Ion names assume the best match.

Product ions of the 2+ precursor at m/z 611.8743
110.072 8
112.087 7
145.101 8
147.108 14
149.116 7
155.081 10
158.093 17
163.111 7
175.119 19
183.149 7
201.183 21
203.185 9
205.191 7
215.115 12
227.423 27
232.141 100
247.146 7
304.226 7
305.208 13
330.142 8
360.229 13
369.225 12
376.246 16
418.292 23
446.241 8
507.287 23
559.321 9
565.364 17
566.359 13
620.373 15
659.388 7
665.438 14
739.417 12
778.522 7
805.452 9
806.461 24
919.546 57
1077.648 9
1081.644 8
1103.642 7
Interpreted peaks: y1 +R at 175.12 | y2 +G at 232.14 | y4 +VD at 446.24 | y5 +L at 559.32 | y7 +FV at 805.45 | b1 +[iTRAQ8plex]-L at 418.29 | b2 +F at 565.36 | y1-NH3 at 158.09 | y2-NH3 at 215.12 | y3-NH3 at 330.14 | internal-FVL at 360.23 | imm. R-NH3 at 112.09
First choice: [iTRAQ8plex]-LFVLVDGR (confidence 0.99)
PTMs: an iTRAQ 8-plex tag on the N-terminus
Calculated monoisotopic mass: 1221.7388 Da
Mass error: -3.9 ppm
Explained intensity: 39%
Bonds covered: 6 of 7
Neutral mass: 1221.734 Da
Order not fixed by the main ion series: V5-D6

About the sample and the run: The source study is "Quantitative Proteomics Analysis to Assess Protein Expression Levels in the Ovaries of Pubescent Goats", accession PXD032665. The analysed material came from Capra hircus. Experimental condition: strain: Anhui white goat; material: ovary; itraq mix: prepubertal and pubertal ovaries. Peptides were generated by digestion with trypsin. Measurements were performed with Q Exactive HF as the instrument.